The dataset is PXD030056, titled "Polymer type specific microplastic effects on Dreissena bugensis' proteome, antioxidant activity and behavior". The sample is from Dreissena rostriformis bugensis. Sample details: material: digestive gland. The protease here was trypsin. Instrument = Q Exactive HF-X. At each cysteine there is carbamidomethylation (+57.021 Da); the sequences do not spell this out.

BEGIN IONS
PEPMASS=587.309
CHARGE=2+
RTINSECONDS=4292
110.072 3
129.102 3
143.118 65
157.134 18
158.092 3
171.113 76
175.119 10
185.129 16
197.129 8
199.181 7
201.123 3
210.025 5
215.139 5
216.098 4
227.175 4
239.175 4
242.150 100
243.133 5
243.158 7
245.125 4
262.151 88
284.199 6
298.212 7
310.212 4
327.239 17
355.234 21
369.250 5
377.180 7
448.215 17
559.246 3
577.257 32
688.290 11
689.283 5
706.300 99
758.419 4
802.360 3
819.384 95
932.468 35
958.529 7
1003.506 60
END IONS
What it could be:
1) AVALIEEADSR (0.99)
Formula: C49H84N14O19
Monoisotopic mass: 1172.6037 Da
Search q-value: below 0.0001
Protein: Paramyosin (DPMN_112278, A0A9D4QQI0)
Location: 822-832
Precursor neutral mass: 1172.603 Da
Peaks accounted for:
mz,ion
242.150,b3
706.300,y6
819.384,y7
262.151,y2
171.113,b2
143.118,a2
1003.506,y9
932.468,y8
577.257,y5
355.234,b4
157.134,internal AL-28
448.215,y4
327.239,a4
185.129,internal AL
688.290,y6-18
175.119,y1
199.181,internal LI-28
298.212,internal ALI
377.180,y3
284.199,internal VAL
215.139,internal IE-28
243.133,internal IE
227.175,internal LI
245.125,y2-17
802.360,y7-17
158.092,y1-17
559.246,y5-18